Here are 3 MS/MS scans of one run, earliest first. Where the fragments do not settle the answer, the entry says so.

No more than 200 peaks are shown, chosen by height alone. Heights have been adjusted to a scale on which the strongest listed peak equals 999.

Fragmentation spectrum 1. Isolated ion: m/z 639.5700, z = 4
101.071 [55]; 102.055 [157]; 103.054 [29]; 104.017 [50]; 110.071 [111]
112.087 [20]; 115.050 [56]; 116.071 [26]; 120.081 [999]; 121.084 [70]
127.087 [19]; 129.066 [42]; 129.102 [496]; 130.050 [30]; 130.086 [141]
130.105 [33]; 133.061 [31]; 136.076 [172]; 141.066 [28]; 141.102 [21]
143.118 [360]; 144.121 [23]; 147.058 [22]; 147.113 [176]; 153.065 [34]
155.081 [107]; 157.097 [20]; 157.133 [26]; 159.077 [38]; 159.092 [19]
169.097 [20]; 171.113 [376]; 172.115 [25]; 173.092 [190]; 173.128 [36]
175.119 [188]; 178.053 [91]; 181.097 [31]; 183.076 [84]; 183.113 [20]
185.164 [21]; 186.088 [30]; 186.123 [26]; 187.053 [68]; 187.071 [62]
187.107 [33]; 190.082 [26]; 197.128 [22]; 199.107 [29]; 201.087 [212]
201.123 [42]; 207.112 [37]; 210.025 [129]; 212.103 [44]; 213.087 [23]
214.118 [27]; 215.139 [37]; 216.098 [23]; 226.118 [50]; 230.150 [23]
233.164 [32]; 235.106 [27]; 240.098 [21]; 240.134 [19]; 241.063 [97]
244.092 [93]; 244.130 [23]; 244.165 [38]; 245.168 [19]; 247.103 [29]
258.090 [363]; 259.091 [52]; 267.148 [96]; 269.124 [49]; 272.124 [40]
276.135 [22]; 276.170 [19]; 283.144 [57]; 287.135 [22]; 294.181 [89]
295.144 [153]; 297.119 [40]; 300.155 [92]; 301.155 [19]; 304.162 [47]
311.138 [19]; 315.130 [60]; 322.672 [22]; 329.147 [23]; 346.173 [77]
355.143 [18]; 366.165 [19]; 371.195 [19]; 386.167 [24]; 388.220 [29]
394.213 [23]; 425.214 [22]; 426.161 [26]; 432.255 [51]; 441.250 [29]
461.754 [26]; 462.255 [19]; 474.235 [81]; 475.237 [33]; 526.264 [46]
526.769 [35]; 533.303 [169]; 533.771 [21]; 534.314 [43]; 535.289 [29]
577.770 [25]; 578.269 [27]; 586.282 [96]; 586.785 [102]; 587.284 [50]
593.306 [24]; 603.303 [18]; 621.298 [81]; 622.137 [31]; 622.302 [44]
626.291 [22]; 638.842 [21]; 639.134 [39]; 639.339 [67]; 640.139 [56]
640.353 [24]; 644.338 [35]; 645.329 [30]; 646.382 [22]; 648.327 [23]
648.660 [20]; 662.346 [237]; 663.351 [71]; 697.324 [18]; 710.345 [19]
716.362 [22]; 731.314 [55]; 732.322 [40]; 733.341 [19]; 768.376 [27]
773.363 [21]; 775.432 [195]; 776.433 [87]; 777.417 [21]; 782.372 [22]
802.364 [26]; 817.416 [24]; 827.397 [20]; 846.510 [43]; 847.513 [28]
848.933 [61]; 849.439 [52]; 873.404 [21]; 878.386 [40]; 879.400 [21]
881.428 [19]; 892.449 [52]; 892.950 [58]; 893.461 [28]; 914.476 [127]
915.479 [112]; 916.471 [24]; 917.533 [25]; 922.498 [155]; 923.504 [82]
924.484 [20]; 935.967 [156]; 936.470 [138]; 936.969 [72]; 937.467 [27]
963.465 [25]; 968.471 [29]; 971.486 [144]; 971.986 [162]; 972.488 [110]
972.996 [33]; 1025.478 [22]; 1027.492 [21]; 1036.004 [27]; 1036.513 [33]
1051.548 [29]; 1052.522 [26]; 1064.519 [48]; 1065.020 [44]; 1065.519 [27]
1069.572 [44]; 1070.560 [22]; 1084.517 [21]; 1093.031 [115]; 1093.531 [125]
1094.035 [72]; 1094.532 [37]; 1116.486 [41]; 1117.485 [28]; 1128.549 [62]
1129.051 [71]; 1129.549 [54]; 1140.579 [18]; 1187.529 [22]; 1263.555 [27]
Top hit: VAEAGGEASSPRDTSAFFLETKER (0.90)
Calculated mass: 2554.2300 Da
Share of listed intensity explained: 54%
Neutral mass: 2554.251 Da
Identified fragments: 101.071 AG-CO internal; 102.055 imm(E); 112.087 imm(R-NH3); 115.050 GG internal; 120.081 imm(F); 121.084 imm(F) isotope; 129.066 AG internal; 141.066 AS-H2O internal; 143.118 a2+; 144.121 a2+ isotope; 159.077 AS internal; 171.113 b2+; 172.115 b2+ isotope; 173.092 AE-CO internal; 175.119 y1+; 183.076 AE-H2O internal; 186.088 AGG internal; 187.071 GE internal; 201.087 AE internal; 230.150 TK internal; 244.092 GGE internal; 267.148 FF-CO internal; 272.124 AEA internal; 287.135 y2-NH3+; 295.144 FF internal; 300.155 b3+; 301.155 b3+ isotope; 304.162 y2+; 315.130 EAGG internal; 322.672 y5-H2O++; 329.147 AEAG internal; 371.195 b4+; 388.220 y6++; 432.255 y3+; 461.754 y7++; 462.255 y7++ isotope; 533.303 y4+; 535.289 y8++; 644.338 y5-H2O+; 662.346 y5+; 663.351 y5+ isotope; 775.432 y6+; 776.433 y6+ isotope; 848.933 y14++; 849.439 y14++ isotope; 892.449 y15++; 892.950 y15++ isotope; 922.498 y7+; 923.504 y7+ isotope; 935.967 y16++; 936.470 y16++ isotope; 936.969 y16++ 2nd isotope; 937.467 y16++ 3rd isotope; 971.486 y17++; 971.986 y17++ isotope; 972.488 y17++ 2nd isotope; 972.996 y17++ 3rd isotope; 1027.492 y18-NH3++; 1036.004 y18++; 1036.513 y18++ isotope; 1051.548 y8-H2O+; 1064.519 y19++; 1065.020 y19++ isotope; 1065.519 y19++ 2nd isotope; 1069.572 y8+; 1084.517 y20-NH3++; 1093.031 y20++; 1093.531 y20++ isotope; 1094.035 y20++ 2nd isotope; 1094.532 y20++ 3rd isotope; 1128.549 y21++; 1129.051 y21++ isotope; 1129.549 y21++ 2nd isotope

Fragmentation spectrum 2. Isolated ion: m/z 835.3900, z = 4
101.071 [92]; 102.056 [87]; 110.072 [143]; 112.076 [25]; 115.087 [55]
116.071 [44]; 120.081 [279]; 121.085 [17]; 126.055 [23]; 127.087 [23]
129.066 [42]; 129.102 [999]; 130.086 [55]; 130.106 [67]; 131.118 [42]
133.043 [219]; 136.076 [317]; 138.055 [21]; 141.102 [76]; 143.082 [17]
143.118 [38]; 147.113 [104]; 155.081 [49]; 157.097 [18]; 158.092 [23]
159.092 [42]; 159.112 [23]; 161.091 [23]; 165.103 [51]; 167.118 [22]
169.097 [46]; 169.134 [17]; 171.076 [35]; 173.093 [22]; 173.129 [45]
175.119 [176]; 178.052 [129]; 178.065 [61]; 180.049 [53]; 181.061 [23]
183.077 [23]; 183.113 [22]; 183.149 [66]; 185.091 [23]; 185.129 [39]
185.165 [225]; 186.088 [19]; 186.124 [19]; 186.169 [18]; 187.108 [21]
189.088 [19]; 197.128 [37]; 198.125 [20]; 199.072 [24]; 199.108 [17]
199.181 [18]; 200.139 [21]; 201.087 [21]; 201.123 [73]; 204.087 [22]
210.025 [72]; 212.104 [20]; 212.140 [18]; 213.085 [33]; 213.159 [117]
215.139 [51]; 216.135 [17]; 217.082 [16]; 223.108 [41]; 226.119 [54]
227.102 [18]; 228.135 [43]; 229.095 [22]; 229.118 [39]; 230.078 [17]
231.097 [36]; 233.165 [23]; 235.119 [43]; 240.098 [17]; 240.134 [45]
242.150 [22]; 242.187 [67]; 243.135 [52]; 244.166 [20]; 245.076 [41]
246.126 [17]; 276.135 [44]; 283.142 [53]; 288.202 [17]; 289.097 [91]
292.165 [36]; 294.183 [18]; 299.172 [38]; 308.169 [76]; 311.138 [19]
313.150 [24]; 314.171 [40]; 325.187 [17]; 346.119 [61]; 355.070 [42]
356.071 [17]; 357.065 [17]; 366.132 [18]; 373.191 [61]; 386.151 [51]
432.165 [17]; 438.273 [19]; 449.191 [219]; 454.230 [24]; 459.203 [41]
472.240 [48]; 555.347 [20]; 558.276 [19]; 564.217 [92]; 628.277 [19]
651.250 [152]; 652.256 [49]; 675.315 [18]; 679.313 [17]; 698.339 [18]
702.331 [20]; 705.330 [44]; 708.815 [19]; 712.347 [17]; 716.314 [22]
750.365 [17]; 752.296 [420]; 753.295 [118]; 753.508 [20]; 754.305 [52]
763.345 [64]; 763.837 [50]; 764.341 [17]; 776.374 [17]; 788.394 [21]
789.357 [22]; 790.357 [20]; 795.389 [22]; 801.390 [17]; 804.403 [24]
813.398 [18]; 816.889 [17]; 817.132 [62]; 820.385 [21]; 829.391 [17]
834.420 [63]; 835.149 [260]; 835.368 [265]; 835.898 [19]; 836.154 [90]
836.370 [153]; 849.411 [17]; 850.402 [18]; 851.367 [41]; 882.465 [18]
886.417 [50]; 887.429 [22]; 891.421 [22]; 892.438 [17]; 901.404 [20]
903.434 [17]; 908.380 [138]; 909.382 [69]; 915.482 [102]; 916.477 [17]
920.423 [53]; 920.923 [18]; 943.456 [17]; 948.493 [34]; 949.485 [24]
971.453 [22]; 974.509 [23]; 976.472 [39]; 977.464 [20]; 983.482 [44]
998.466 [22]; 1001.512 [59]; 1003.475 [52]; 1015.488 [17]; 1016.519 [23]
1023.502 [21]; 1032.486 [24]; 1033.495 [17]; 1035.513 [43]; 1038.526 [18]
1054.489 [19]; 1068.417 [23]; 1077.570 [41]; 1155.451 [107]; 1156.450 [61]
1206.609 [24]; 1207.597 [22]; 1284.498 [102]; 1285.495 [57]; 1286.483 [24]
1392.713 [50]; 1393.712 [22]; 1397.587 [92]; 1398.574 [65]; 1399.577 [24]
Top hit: VLC(+57.02)QGLKDSPC(+57.02)Q(+0.98)LEALKLESC(+57.02)GVTSDNC(+57.02)R (0.70); VLC(+57.02)QGLKDSPC(+57.02)QLEALKLESC(+57.02)GVTSDNC(+57.02)R via the M+1 peak (0.30)
The 1 Da shift has two readings: isotope or deamidation.
Neutral mass: 3337.531 Da
Identified fragments (top candidate): 101.071 imm(Q); 102.056 imm(E); 133.043 imm(C(cam)); 158.092 y1-NH3+; 175.119 y1+; 185.165 a2+; 186.169 a2+ isotope; 213.159 b2+; 299.172 QGL internal; 314.171 LEA internal; 346.119 C(+57.02)QG internal; 373.191 b3+; 432.165 y3-NH3+; 449.191 y3+; 459.203 LC(+57.02)QG internal; 558.276 b5+; 564.217 y4+; 651.250 y5+; 652.256 y5+ isotope; 752.296 y6+; 753.295 y6+ isotope; 754.305 y6+ 2nd isotope; 763.345 y13++; 851.367 y7+; 908.380 y8+; 909.382 y8+ isotope; 976.472 y17++; 983.482 b9-H2O+; 1001.512 b9+; 1032.486 y18-NH3++; 1068.417 y9+; 1155.451 y10+; 1156.450 y10+ isotope; 1284.498 y11+; 1285.495 y11+ isotope; 1397.587 y12+

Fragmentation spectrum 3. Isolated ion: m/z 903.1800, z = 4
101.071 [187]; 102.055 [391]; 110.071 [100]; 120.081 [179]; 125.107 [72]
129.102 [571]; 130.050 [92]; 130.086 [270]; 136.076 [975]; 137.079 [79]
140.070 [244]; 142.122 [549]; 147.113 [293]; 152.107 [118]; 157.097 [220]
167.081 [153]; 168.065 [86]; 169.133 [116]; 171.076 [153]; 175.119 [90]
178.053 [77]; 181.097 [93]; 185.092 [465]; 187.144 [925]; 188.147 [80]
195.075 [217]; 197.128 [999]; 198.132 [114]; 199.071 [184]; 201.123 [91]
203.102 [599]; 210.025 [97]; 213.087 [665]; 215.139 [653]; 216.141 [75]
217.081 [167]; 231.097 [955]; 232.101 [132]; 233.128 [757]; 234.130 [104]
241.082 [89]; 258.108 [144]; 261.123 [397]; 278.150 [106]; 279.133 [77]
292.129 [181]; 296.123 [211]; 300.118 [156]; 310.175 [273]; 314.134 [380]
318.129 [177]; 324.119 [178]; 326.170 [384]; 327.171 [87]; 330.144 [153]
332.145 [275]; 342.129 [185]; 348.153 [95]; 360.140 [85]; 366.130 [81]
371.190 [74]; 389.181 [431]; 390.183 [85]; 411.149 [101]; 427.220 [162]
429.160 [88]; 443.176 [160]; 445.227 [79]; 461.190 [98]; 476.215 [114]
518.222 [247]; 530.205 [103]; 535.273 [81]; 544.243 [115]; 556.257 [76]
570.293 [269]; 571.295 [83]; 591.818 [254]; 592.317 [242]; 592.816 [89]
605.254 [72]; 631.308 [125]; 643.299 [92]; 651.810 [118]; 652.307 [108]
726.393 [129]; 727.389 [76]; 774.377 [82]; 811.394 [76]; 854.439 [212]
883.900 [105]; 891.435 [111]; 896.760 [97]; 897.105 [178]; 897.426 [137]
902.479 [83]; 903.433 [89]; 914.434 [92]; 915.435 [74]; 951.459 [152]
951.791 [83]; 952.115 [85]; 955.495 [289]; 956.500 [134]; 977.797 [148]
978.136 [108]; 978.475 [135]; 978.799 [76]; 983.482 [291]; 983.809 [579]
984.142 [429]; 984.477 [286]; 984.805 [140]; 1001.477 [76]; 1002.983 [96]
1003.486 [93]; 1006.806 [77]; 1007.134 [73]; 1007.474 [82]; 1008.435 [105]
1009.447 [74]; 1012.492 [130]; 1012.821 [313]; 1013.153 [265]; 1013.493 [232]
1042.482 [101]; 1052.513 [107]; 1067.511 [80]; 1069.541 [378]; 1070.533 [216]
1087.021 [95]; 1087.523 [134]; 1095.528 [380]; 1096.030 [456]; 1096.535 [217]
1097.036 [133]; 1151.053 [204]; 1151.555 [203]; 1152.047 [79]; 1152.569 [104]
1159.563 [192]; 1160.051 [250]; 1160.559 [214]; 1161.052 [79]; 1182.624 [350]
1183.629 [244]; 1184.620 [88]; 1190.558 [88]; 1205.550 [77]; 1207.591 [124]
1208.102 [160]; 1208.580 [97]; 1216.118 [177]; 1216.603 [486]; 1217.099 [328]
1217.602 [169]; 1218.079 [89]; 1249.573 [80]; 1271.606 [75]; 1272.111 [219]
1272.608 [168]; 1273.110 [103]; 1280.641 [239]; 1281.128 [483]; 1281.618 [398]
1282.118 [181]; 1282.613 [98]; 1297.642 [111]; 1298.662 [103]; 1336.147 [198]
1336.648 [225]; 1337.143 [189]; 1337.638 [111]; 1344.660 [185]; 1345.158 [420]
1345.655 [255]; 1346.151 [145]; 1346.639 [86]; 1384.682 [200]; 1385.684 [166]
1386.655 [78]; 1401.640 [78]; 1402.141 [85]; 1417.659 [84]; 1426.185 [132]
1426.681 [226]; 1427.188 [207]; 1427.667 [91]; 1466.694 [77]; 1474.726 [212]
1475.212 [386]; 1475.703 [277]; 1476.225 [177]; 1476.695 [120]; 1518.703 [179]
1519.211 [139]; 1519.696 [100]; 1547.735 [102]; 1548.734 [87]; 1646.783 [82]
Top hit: ITETESPYQELQGQRSDVYSDLNTQRPYYK via the M+1 peak (0.65); ITETESPYQ(+0.98)ELQGQRSDVYSDLNTQRPYYK (0.20); ITETESPYQELQ(+0.98)GQRSDVYSDLNTQRPYYK (0.05)
Neutral mass: 3608.691 Da (M+1 peak)
Identified fragments (top candidate): 101.071 imm(Q); 102.055 imm(E); 129.102 y1-H2O+; 130.086 y1-NH3+; 136.076 imm(Y); 137.079 imm(Y) isotope; 147.113 y1+; 157.097 SP-CO internal; 167.081 SP-H2O internal; 185.092 SP internal; 187.144 a2+; 188.147 a2+ isotope; 197.128 b2-H2O+; 198.132 b2-H2O+ isotope; 199.071 ES-H2O internal; 203.102 TE-CO internal; 213.087 TE-H2O internal; 215.139 b2+; 216.141 b2+ isotope; 217.081 ES internal; 231.097 TE internal; 232.101 TE internal isotope; 233.128 PY-CO internal; 234.130 PY-CO internal isotope; 258.108 QE internal; 261.123 PY internal; 292.129 YQ internal; 296.123 ESP-H2O internal; 300.118 TES-H2O internal; 310.175 y2+; 314.134 ESP internal; 318.129 TES internal; 326.170 b3-H2O+; 327.171 b3-H2O+ isotope; 330.144 SPY-H2O internal; 332.145 TET internal; 342.129 ETE-H2O internal; 348.153 SPY internal; 360.140 ETE internal; 366.130 YSD internal; 371.190 QEL internal; 389.181 PYQ internal; 390.183 PYQ internal isotope; 427.220 b4-H2O+; 445.227 b4+; 461.190 TETE internal; 476.215 SPYQ internal; 518.222 PYQE internal; 535.273 y8++; 556.257 b5-H2O+; 570.293 y4+; 571.295 y4+ isotope; 591.818 y9++; 592.317 y9++ isotope; 592.816 y9++ 2nd isotope; 631.308 PYQEL internal; 643.299 b6-H2O+; 726.393 y5+; 774.377 y12++; 854.439 y6+; 896.760 y22+++; 955.495 y7+; 956.500 y7+ isotope; 983.482 y24+++; 983.809 y24+++ isotope; 984.142 y24+++ 2nd isotope; 984.477 y24+++ 3rd isotope; 1002.983 y16++; 1003.486 y16++ isotope; 1012.492 y25+++; 1012.821 y25+++ isotope; 1013.153 y25+++ 2nd isotope; 1013.493 y25+++ 3rd isotope; 1052.513 y8-NH3+; 1069.541 y8+; 1087.021 y18-NH3++; 1087.523 y18-NH3++ isotope; 1095.528 y18++; 1096.030 y18++ isotope; 1096.535 y18++ 2nd isotope; 1097.036 y18++ 3rd isotope; 1151.053 y19-NH3++; 1151.555 y19-NH3++ isotope; 1152.047 y19-NH3++ 2nd isotope; 1159.563 y19++; 1182.624 y9+; 1183.629 y9+ isotope; 1205.550 b21-NH3++; 1207.591 y20-NH3++; 1208.102 y20-NH3++ isotope; 1216.118 y20++; 1271.606 y21-H2O++; 1272.111 y21-NH3++; 1272.608 y21-NH3++ isotope; 1273.110 y21-NH3++ 2nd isotope; 1280.641 y21++; 1297.642 y10+; 1336.147 y22-NH3++; 1336.648 y22-NH3++ isotope; 1337.143 y22-NH3++ 2nd isotope; 1337.638 y22-NH3++ 3rd isotope; 1344.660 y22++; 1345.158 y22++ isotope; 1345.655 y22++ 2nd isotope; 1346.151 y22++ 3rd isotope; 1384.682 y11+; 1385.684 y11+ isotope; 1401.640 b12-H2O+; 1417.659 y23-NH3++; 1426.185 y23++; 1426.681 y23++ isotope; 1427.188 y23++ 2nd isotope; 1474.726 y24++; 1547.735 y12+; 1548.734 y12+ isotope

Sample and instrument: The specimen is from Homo sapiens. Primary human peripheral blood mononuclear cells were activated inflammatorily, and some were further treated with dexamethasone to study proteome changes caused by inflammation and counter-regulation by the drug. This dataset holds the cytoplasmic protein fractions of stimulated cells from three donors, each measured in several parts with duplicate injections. Sample conditions: material: peripheral blood mononuclear cells; treatment: inflammatory stimulation; extract: cytoplasmic protein fraction; method: Q Exactive, shotgun LC-MS/MS. The digest was prepared with trypsin. Method used for fragmentation: HCD.